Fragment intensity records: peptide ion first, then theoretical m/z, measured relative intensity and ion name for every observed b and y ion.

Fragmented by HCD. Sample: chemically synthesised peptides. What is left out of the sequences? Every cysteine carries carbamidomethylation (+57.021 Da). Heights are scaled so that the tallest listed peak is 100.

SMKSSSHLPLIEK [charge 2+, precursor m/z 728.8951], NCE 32
147.11	47	y(1)
219.08	15	b(2)
276.16	48	y(2)
389.24	29	y(3)
434.21	16	b(4)
478.24	5	b(9)++
502.32	5	y(4)
521.24	5	b(5)
534.78	20	b(10)++
591.32	10	b(11)++
599.38	100	y(5)
619.86	39	y(11)++
655.84	14	b(12)++
712.46	11	y(6)
745.33	13	b(7)
849.52	18	y(7)
858.41	60	b(8)
936.55	14	y(8)
1023.58	22	y(9)
1068.55	20	b(10)
1110.62	60	y(10)
1181.63	26	b(11)
1238.71	12	y(11)

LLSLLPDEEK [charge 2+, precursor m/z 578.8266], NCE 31
147.11	3	y(1)
227.18	36	b(2)
276.16	5	y(2)
309.14	1	y(5)++
314.21	26	b(3)
365.68	2	y(6)++
405.20	7	y(3)
427.29	9	b(4)
520.22	4	y(4)
522.28	1	y(9)++
540.38	1	b(5)
617.28	100	y(5)
730.36	63	y(6)
843.45	12	y(7)
930.48	86	y(8)
1043.56	9	y(9)

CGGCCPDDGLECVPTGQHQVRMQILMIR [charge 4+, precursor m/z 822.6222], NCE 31
175.12	6	y(1)
218.06	2	b(2)
275.08	3	b(3)
288.20	2	y(2)
435.11	4	b(4)
595.14	8	b(5)
603.33	11	y(15)+++
712.90	3	y(11)++
805.44	5	y(13)++
855.97	9	y(14)++
898.45	5	y(23)+++
904.49	100	y(15)++
954.03	10	y(16)++
979.27	6	b(9)
1034.04	12	y(17)++
1098.56	11	y(18)++
1155.11	2	y(19)++
1183.62	4	y(20)++
1221.40	4	b(11)

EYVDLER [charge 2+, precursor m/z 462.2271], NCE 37
175.12	46	y(1)
293.11	5	b(2)
304.16	17	y(2)
316.17	1	y(5)++
392.18	1	b(3)
417.25	71	y(3)
532.27	100	y(4)
631.34	50	y(5)
794.40	4	y(6)